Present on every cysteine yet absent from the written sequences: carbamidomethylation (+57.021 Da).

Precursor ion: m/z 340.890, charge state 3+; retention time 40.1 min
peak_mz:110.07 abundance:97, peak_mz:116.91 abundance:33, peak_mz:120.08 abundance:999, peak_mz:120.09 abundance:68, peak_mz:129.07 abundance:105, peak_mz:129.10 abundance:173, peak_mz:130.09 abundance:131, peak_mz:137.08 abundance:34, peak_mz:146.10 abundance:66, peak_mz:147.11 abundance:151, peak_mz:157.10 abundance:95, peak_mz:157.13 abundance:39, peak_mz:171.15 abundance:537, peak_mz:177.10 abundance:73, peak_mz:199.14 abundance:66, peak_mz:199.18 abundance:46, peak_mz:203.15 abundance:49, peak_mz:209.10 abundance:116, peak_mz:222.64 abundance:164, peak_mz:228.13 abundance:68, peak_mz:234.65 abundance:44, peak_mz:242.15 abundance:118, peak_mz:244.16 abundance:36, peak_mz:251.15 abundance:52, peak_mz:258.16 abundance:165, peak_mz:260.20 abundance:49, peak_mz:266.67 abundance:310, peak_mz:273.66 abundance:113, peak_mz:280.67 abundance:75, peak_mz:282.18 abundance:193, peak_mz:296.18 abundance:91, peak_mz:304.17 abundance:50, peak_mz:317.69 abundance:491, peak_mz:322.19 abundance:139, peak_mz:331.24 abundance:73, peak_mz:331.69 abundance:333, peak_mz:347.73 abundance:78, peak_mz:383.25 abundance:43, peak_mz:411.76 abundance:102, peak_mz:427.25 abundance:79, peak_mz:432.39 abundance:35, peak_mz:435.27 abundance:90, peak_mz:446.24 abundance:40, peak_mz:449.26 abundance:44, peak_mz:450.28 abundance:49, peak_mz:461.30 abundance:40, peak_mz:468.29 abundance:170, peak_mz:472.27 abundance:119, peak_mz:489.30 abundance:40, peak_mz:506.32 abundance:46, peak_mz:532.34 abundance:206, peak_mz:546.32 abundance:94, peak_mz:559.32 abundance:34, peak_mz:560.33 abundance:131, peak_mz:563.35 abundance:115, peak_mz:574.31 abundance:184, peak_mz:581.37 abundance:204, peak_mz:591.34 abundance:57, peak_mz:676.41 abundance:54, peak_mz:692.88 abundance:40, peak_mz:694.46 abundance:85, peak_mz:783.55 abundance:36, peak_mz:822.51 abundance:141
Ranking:
#1 VVGALLHALK	0.99
Theoretical neutral mass: 1019.6492 Da; Matched intensity: 34%; Precursor neutral mass: 1019.648 Da; Order not shown by the fragments: none
Peak annotations:
y1 +K 147.11
y2 +L 260.20
y3 +A 331.24
y4 +H 468.29
y4²⁺ 234.65
y5 +L 581.37
y6 +L 694.46
y6²⁺ 347.73
y7²⁺ +A 383.25
y8 +G 822.51
y8²⁺ 411.76
y9²⁺ +V 461.30
b2 +VV 199.14
y1-H2O 129.10
y1-NH3 130.09
y4-H2O 450.28
a2 171.15
internal-VGA 228.13
internal-GAL 242.15
internal-LHA 322.19
internal-ALLH 435.27
imm H 110.07

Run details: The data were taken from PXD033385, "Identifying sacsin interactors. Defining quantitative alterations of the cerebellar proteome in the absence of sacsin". Organisms in this study: Homo sapiens and Mus musculus. The study asks what sacsin, the protein lost in the neurodegenerative ataxia ARSACS, does in neurons. Endogenous sacsin was immunoprecipitated from SH-SY5Y cells differentiated into neurons, with SACS knockout cells as the negative control, to find its interactors. Label-free proteomics compared cerebella of 5-month-old Sacs knockout and wild-type mice (3 each, each injected twice). Recorded for this sample: strain: C57BL/6; material: cerebellum; genotype: Sacs knockout; extract: whole tissue lysate (8 M urea); method: Orbitrap Exploris 480. Digestion: trypsin. Acquired with HCD fragmentation.